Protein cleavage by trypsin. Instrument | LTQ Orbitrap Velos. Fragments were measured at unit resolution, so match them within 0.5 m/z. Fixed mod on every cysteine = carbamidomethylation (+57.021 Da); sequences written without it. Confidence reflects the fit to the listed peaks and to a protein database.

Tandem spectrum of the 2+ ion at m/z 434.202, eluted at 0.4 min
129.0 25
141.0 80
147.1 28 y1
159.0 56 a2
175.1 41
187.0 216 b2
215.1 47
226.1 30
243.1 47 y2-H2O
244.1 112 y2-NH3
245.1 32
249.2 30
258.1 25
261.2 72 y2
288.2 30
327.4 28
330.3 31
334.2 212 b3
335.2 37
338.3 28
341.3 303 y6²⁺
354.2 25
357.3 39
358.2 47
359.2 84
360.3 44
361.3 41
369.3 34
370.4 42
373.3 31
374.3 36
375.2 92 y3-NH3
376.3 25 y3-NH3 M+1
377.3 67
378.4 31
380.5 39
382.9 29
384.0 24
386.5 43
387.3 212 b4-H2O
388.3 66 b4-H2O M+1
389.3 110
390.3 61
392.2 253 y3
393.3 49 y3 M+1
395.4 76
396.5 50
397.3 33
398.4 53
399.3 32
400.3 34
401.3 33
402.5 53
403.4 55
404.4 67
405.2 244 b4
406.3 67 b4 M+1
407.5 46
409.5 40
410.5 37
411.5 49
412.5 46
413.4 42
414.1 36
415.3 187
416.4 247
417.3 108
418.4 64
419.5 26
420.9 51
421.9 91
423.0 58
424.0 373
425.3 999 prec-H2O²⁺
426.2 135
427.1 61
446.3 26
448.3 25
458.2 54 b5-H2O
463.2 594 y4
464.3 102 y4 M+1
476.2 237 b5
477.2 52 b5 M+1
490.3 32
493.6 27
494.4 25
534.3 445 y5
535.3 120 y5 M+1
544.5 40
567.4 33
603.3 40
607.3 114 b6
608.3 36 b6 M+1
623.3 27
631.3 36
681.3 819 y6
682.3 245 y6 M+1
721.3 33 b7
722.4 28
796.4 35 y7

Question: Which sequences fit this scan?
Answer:
1) ADFAAMNK, probability 99%

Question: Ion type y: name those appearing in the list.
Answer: y1, y2, y3, y4, y5, y6 and y7.

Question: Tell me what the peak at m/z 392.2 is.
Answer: The peak at m/z 392.2 comes from y3, that is, the last 3 residues (MNK), charge 1+.

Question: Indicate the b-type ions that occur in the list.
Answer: b2, b3, b4, b5, b6 and b7.